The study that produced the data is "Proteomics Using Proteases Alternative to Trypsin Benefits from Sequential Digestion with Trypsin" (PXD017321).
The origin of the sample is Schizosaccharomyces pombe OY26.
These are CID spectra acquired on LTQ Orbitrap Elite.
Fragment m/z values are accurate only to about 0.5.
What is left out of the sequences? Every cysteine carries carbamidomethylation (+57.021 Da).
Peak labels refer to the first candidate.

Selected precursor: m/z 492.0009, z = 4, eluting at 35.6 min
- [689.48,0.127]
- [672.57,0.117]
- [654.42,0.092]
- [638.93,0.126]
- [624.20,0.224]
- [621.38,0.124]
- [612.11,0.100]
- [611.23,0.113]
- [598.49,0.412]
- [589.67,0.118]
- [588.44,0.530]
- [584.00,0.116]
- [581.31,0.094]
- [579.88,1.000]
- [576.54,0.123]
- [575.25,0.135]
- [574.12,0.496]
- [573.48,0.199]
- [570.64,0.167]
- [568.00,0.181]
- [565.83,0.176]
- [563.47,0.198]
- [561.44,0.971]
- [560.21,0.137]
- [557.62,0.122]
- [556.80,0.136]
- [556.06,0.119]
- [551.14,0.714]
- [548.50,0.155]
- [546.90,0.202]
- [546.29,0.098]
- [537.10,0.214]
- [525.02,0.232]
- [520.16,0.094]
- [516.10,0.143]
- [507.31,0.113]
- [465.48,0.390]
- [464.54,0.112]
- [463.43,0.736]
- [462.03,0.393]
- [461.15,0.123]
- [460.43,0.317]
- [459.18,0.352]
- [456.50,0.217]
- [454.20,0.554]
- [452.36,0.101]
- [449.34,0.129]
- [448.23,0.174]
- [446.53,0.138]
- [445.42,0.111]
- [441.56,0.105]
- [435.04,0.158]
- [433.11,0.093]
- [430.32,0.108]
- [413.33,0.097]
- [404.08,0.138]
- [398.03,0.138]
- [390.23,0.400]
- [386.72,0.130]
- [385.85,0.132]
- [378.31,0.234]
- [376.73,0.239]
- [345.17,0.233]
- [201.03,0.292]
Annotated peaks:
579.88 → y14+++
574.12 → b9++
598.49 → y10++
390.23 → y3
459.18 → b7++
525.02 → y9++
689.48 → y6
638.93 → b10++
Putative IDs: {"DIQRKEFETENGKNTR": "99%"}
Modifications: none | Theoretical neutral mass: 1963.9712 Da | Precursor error: +1.7 ppm | Intensity explained: 21% | Bonds covered: 6 of 15 | Protein's organism: Schizosaccharomyces pombe | Precursor neutral mass: 1963.974 Da | Residues the ladder does not order: D1-I2, Q3-E6, E8-T9, N11-K13, N14-R16